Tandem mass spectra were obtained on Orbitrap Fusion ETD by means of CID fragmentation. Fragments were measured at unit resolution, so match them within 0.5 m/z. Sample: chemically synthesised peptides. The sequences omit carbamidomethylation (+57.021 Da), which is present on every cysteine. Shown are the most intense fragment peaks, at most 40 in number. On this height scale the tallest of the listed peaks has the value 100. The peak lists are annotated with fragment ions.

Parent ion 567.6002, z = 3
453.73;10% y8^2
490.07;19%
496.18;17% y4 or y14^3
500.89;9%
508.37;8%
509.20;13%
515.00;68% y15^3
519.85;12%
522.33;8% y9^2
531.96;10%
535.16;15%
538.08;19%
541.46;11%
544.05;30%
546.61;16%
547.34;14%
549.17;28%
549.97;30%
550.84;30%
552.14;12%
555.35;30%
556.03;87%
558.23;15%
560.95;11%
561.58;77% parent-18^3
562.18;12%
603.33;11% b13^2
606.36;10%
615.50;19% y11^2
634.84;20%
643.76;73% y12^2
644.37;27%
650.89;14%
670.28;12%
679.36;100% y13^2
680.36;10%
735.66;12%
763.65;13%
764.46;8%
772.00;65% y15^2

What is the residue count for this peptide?
It contains 17 residues.

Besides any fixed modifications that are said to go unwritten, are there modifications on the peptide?
Nope.

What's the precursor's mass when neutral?
1699.779 Da, which is the difference m/z − 1.00728 multiplied by 3.

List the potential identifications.
ASGQAGEGHHTGDLAHR (near certain)

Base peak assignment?
m/z 679.36 is y13^2: the last 13 residues (AGEGHHTGDLAHR), charge 2+.

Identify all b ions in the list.
b13.